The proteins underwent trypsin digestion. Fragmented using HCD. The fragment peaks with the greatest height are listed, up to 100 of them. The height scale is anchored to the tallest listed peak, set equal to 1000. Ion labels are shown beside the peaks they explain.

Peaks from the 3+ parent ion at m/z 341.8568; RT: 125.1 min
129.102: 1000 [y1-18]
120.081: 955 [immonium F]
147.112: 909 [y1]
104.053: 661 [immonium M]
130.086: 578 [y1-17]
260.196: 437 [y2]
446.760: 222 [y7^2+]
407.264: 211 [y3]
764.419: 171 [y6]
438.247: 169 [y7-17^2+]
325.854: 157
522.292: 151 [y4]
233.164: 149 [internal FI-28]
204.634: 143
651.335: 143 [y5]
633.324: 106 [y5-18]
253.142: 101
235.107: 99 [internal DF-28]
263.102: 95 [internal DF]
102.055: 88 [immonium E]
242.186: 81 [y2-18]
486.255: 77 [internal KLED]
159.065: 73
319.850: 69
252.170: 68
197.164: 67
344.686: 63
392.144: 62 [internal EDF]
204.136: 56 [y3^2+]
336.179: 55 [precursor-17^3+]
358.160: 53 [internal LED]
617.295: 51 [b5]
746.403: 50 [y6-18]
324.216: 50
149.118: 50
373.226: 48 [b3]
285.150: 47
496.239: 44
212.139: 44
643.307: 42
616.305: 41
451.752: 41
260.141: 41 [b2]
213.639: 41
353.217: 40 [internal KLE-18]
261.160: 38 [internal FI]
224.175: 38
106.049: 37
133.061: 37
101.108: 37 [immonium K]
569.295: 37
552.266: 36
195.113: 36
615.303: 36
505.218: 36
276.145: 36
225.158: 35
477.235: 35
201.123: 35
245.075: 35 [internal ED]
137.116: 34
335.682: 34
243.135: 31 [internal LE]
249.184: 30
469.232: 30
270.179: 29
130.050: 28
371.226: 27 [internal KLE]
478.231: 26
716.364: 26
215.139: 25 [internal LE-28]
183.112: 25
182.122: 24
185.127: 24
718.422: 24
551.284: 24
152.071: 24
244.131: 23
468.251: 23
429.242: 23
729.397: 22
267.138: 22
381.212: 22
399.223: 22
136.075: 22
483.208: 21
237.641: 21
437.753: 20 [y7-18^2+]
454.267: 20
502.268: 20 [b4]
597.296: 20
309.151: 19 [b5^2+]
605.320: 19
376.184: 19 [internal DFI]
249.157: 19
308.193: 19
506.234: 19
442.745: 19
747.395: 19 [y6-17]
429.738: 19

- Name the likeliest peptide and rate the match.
  MKLEDFIK [0.99]